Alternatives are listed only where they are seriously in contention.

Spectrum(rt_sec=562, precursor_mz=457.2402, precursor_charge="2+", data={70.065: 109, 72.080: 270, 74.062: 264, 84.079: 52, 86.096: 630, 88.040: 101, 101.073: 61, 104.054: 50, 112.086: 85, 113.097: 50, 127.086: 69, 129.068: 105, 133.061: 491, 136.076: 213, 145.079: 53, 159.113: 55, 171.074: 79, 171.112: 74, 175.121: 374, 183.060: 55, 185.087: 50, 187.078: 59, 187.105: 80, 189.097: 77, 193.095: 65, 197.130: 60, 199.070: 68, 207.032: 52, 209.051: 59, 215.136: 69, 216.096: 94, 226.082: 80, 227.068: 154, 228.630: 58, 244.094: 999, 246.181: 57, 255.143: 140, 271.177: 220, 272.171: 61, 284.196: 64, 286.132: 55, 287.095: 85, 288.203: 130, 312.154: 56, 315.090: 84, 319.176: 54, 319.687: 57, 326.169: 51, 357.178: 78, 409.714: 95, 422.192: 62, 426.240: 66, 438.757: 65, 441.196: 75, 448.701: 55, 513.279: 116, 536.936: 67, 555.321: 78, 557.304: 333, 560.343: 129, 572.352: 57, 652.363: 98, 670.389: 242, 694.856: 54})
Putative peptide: DQLTPSPR
Reliability: fairly confident
Modified residues: none
Molecular formula: C38H64N12O14
Monoisotopic mass: 912.4665 Da
Share of listed intensity explained: 45%
Bonds covered: 5 of 7
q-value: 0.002
Measured neutral mass: 912.466 Da
Peak annotations:
70.065: immonium P
86.096: immonium L/I
88.040: a1
112.086: immonium R-NH3
175.121: y1
216.096: a2
226.082: b2-H2O
227.068: b2-NH3
228.630: y4++
244.094: b2
255.143: y2-NH3
272.171: y2
357.178: b3
441.196: b4-NH3
557.304: y5
670.389: y6

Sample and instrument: The enzyme used for digestion was trypsin. Instrument | 6550 iFunnel Q-TOF LC/MS.